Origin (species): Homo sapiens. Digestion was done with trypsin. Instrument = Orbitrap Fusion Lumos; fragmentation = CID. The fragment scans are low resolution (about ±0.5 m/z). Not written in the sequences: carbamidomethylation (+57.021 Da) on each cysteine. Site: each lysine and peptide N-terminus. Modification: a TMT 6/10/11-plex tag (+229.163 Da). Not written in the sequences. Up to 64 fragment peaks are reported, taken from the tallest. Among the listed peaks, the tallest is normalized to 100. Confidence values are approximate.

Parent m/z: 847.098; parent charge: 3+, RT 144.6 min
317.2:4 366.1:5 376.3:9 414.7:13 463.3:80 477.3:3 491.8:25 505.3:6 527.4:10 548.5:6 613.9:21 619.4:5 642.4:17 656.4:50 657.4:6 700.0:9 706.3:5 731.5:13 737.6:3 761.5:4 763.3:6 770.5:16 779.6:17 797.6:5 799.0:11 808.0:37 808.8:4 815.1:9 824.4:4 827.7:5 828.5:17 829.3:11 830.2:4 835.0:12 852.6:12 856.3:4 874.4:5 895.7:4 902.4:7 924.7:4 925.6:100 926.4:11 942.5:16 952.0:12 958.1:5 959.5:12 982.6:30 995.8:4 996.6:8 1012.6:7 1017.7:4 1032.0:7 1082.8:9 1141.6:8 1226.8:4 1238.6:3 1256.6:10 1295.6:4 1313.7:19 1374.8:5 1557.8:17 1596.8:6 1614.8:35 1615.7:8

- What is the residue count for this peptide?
  Number of residues: 19.

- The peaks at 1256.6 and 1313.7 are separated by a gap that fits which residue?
  For a gap of 57.1, the match is glycine (G), with residue mass 57.0.

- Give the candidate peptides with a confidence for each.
  SPLEPVCEDGPFGPPPEEK (99%)

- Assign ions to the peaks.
  317.2 → b1
376.3 → y1
414.7 → y5++
463.3 → y6++
491.8 → y7++
505.3 → y2
527.4 → b3
613.9 → y9++
642.4 → y10++
656.4 → b4
700.0 → y11++
731.5 → y4
770.5 → b12-H2O++
779.6 → b12++
799.0 → b13-H2O++
808.0 → b13++
828.5 → y5
852.6 → b6
925.6 → y6
926.4 → y6 iso1
942.5 → y15++
982.6 → y7
1012.6 → b7
1082.8 → b18++
1141.6 → b8
1226.8 → y9
1238.6 → b9-H2O
1256.6 → b9
1295.6 → b10-H2O
1313.7 → b10
1557.8 → b12
1596.8 → b13-H2O
1614.8 → b13
1615.7 → b13 iso1

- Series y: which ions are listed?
  y1, y2, y4, y5, y6, y7, y9, y10, y11 and y15.